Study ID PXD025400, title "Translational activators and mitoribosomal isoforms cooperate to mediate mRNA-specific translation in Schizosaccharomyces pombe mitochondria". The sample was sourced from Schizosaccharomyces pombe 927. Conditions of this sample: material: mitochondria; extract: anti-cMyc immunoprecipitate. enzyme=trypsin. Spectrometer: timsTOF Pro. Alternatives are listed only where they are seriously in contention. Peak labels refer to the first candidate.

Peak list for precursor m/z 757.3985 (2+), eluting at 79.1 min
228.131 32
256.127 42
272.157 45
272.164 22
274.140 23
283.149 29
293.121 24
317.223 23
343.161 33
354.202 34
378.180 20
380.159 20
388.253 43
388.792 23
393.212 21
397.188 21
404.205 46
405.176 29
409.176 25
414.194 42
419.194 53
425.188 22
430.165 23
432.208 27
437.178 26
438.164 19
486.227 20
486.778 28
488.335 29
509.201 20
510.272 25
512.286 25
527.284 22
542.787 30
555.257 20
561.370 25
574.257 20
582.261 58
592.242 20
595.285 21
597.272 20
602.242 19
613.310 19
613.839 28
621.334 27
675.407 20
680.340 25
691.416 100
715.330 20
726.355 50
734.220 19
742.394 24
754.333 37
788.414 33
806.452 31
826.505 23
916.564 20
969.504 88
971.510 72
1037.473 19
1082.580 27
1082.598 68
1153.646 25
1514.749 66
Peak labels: 388.253 = y3 +LQK, 691.416 = y6 +GFV, 806.452 = y7 +D, 969.504 = y8 +Y, 1082.580 = y9 +I, 1153.646 = y10 +A, 274.140 = b3 +SSV, 432.208 = b5 +SA, 788.414 = y7-H2O, 256.127 = b3-H2O, 343.161 = b4-H2O, 414.194 = b5-H2O, 527.284 = b6-H2O, 419.194 = DGFV internal
Suggested sequence: SSVSAIYDGFVLQK (99%)
Modified residues: none; Molecular formula: C69H108N16O22; Error: +0.0 ppm; Backbone bonds with an ion: 7 of 13; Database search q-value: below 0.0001; Protein's organism: Schizosaccharomyces pombe; Precursor neutral mass: 1512.782 Da; Residues the ladder does not order: S1-V3, G9-V11, L12-K14